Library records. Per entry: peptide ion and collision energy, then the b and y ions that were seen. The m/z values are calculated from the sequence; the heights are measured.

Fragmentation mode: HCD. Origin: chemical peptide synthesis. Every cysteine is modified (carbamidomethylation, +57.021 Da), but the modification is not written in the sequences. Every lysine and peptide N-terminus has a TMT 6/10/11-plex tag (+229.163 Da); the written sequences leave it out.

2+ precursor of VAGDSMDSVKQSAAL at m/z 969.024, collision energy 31
mz 329.239 | rel_int 66 | id b1 / mz 400.276 | rel_int 34 | id b2 / mz 457.297 | rel_int 11 | id b3 / mz 489.267 | rel_int 2 | id y5 / mz 572.324 | rel_int 93 | id b4 / mz 659.356 | rel_int 9 | id b5 / mz 724.895 | rel_int 51 | id b10^2 / mz 788.924 | rel_int 57 | id b11^2
mz 790.397 | rel_int 9 | id b6 / mz 832.440 | rel_int 60 | id b12^2 / mz 846.525 | rel_int 30 | id y6 / mz 867.958 | rel_int 97 | id b13^2 / mz 903.477 | rel_int 100 | id b14^2 / mz 905.424 | rel_int 68 | id b7 / mz 945.593 | rel_int 7 | id y7 / mz 992.456 | rel_int 14 | id b8
mz 1032.625 | rel_int 52 | id y8 / mz 1091.524 | rel_int 13 | id b9 / mz 1147.652 | rel_int 9 | id y9 / mz 1278.693 | rel_int 5 | id y10 / mz 1365.724 | rel_int 33 | id y11 / mz 1448.782 | rel_int 2 | id b10 / mz 1480.751 | rel_int 4 | id y12 / mz 1537.773 | rel_int 11 | id y13
mz 1608.810 | rel_int 20 | id y14

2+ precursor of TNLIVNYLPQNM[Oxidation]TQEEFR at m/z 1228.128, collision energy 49
mz 175.119 | rel_int 25 | id y1 / mz 322.187 | rel_int 26 | id y2 / mz 331.218 | rel_int 43 | id b1 / mz 445.261 | rel_int 100 | id b2 / mz 451.230 | rel_int 7 | id y3 / mz 558.345 | rel_int 67 | id b3 / mz 580.273 | rel_int 2 | id y4 / mz 671.429 | rel_int 35 | id b4
mz 708.331 | rel_int 13 | id y5 / mz 770.497 | rel_int 14 | id b5 / mz 809.379 | rel_int 4 | id y6 / mz 884.540 | rel_int 13 | id b6 / mz 1047.604 | rel_int 2 | id b7

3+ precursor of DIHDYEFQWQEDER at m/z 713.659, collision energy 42
mz 175.119 | rel_int 16 | id y1 / mz 298.174 | rel_int 37 | id b3^2 / mz 304.162 | rel_int 44 | id y2 / mz 345.197 | rel_int 33 | id b1 / mz 355.687 | rel_int 100 | id b4^2 / mz 419.188 | rel_int 4 | id y3 / mz 437.219 | rel_int 9 | id b5^2 / mz 458.281 | rel_int 30 | id b2
mz 501.740 | rel_int 10 | id b6^2 / mz 548.231 | rel_int 2 | id y4 / mz 575.274 | rel_int 1 | id b7^2 / mz 595.340 | rel_int 5 | id b3 / mz 676.290 | rel_int 3 | id y5 / mz 710.367 | rel_int 11 | id b4 / mz 862.369 | rel_int 6 | id y6 / mz 873.430 | rel_int 2 | id b5
mz 990.428 | rel_int 1 | id y7 / mz 1002.473 | rel_int 2 | id b6 / mz 1137.496 | rel_int 2 | id y8

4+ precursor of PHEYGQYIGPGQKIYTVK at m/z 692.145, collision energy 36
mz 232.645 | rel_int 3 | id b2^2 / mz 297.166 | rel_int 11 | id b3^2 / mz 376.276 | rel_int 23 | id y1 / mz 378.698 | rel_int 9 | id b4^2 / mz 407.208 | rel_int 14 | id b5^2 / mz 464.282 | rel_int 12 | id b2 / mz 471.238 | rel_int 71 | id b6^2 / mz 475.344 | rel_int 8 | id y2
mz 497.982 | rel_int 5 | id y9^3 / mz 516.989 | rel_int 2 | id y10^3 / mz 552.769 | rel_int 16 | id b7^2 / mz 576.392 | rel_int 16 | id y3 / mz 593.324 | rel_int 20 | id b3 / mz 605.402 | rel_int 6 | id y6^2 / mz 669.431 | rel_int 5 | id y7^2 / mz 670.731 | rel_int 8 | id y14^3
mz 697.942 | rel_int 9 | id y8^2 / mz 739.455 | rel_int 20 | id y4 / mz 746.469 | rel_int 46 | id y9^2 / mz 756.388 | rel_int 9 | id b4 / mz 764.412 | rel_int 1 | id b16^3 / mz 774.979 | rel_int 100 | id y10^2 / mz 813.409 | rel_int 18 | id b5 / mz 831.521 | rel_int 22 | id y11^2
mz 852.539 | rel_int 7 | id y5 / mz 913.053 | rel_int 9 | id y12^2 / mz 941.468 | rel_int 32 | id b6 / mz 1005.593 | rel_int 1 | id y14^2 / mz 1104.531 | rel_int 16 | id b7 / mz 1209.797 | rel_int 1 | id y6 / mz 1217.615 | rel_int 4 | id b8 / mz 1274.637 | rel_int 4 | id b9

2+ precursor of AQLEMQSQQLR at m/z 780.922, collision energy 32
mz 175.119 | rel_int 100 | id y1 / mz 288.203 | rel_int 19 | id y2 / mz 301.207 | rel_int 82 | id b1 / mz 429.266 | rel_int 76 | id b2 / mz 542.350 | rel_int 46 | id b3 / mz 631.352 | rel_int 25 | id y5 / mz 671.393 | rel_int 94 | id b4 / mz 759.411 | rel_int 42 | id y6
mz 802.433 | rel_int 47 | id b5 / mz 890.451 | rel_int 65 | id y7 / mz 930.492 | rel_int 66 | id b6 / mz 1017.524 | rel_int 21 | id b7 / mz 1019.494 | rel_int 63 | id y8 / mz 1132.578 | rel_int 58 | id y9 / mz 1145.582 | rel_int 34 | id b8 / mz 1260.636 | rel_int 81 | id y10
mz 1273.641 | rel_int 30 | id b9 / mz 1386.725 | rel_int 46 | id b10

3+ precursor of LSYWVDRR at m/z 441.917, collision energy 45
mz 166.114 | rel_int 40 | id y2^2 / mz 175.119 | rel_int 100 | id y1 / mz 223.627 | rel_int 2 | id y3^2 / mz 273.161 | rel_int 2 | id y4^2 / mz 331.220 | rel_int 11 | id y2 / mz 343.254 | rel_int 60 | id b1 / mz 366.201 | rel_int 2 | id y5^2 / mz 430.286 | rel_int 82 | id b2
mz 446.247 | rel_int 2 | id y3 / mz 447.733 | rel_int 1 | id y6^2 / mz 491.249 | rel_int 1 | id y7^2 / mz 575.316 | rel_int 5 | id b7^2 / mz 593.350 | rel_int 17 | id b3 / mz 779.429 | rel_int 2 | id b4